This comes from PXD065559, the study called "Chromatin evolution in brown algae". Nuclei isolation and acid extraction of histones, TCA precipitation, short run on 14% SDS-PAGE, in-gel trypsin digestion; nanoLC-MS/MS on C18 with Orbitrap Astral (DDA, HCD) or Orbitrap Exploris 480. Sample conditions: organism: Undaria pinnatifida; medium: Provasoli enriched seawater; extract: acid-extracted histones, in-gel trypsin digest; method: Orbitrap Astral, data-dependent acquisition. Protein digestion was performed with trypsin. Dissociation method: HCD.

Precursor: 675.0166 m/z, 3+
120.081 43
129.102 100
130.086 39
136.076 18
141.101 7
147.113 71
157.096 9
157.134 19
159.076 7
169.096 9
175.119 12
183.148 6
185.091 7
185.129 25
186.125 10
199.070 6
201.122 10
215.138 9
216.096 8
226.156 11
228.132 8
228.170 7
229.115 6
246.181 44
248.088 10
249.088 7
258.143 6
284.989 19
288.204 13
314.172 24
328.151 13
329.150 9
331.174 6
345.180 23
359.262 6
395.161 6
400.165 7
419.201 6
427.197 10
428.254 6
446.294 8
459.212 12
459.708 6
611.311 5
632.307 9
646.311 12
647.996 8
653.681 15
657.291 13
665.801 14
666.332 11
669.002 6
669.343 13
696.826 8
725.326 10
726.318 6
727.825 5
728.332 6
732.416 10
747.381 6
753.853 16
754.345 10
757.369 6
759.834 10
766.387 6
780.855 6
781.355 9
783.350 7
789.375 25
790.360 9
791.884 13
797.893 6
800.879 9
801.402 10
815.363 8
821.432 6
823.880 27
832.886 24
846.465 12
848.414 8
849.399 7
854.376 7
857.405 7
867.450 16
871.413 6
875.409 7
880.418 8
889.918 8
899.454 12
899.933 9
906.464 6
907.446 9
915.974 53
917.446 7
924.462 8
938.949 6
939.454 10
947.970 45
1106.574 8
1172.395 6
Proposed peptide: KPGM[Oxidation]TRDDLFNTNASIVK
Posterior probability: 99%
Precursor mass error: +3.7 ppm | Bonds covered: 11 of 17 | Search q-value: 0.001 | Protein: Malate dehydrogenase (malate dehydrogenase, A0A097IUL2) | Neutral mass: 2022.028 Da | Residues whose order the peaks leave open: G3-D8, L9-F10
Interpreted peaks:
  147.113 y1
  246.181 y2
  359.262 y3
  446.294 y4
  732.416 y7
  846.465 y8
  899.454 y16 2+
  947.970 y17 2+
  226.156 b2
  459.212 b8 2+
  646.311 b11 2+
  696.826 b12 2+
  753.853 b13 2+
  789.375 b14 2+
  832.886 b15 2+
  938.949 b17 2+
  129.102 y1-H2O
  130.086 y1-NH3
  228.170 y2-H2O
  215.138 y4-NH3 2+
  867.450 y16-CH4SO 2+
  915.974 y17-CH4SO 2+
  939.454 y17-NH3 2+
  780.855 b14-NH3 2+
  823.880 b15-H2O 2+
  880.418 b16-H2O 2+
  653.681 precursor-CH4SO 3+
  669.002 precursor-H2O 3+
  669.343 precursor-NH3 3+
  120.081 immonium F
  781.355 b14-NH3 2+ isotope